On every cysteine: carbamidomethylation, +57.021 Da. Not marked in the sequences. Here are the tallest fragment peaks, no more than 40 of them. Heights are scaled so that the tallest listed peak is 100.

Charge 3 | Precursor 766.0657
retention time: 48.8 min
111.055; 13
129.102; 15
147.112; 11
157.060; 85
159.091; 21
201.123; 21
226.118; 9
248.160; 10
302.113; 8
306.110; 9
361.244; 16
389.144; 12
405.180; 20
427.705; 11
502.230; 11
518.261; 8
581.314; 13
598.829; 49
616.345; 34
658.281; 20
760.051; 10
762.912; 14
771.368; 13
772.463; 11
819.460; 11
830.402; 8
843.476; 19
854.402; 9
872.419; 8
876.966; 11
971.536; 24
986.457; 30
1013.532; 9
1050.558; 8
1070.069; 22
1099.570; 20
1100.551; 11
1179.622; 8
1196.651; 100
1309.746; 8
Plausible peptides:
1. [+42.0106]-DISWDLTNLPQQARPPFQK - 90%
Modified residues: acetylation on the N-terminus; Chemical formula: C104H158N28O31; Calculated monoisotopic mass: 2295.1648 Da; Share of listed intensity explained: 59%; From protein: 4-galactosyl-N-acetylglucosaminide 3-alpha-L-fucosyltransferase 9 (FUT9, Q9Y231); Residues: 112-130; Residues the ladder does not order: S3-W4, T7-N8, P10-Q11, A13-R14, P15-Q18
Fragment matches: [(129.102, "y1-H2O+"), (147.112, "y1+"), (159.091, "Imm-W"), (201.123, "internal IS"), (226.118, "internal PQ"), (302.113, "internal WD"), (389.144, "internal SWD"), (502.230, "internal ISWD"), (581.314, "internal PQQAR"), (598.829, "y10++"), (616.345, "y5+"), (760.051, "precursor-H2O+++"), (762.912, "y13++"), (819.460, "y14++"), (843.476, "y7+"), (876.966, "y15++"), (971.536, "y8+"), (1013.532, "y17++"), (1070.069, "y18++"), (1179.622, "y10-NH3+"), (1196.651, "y10+"), (1309.746, "y11+")]

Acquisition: Species sampled: Homo sapiens. Digestion enzyme: trypsin. MS/MS fragmentation: HCD.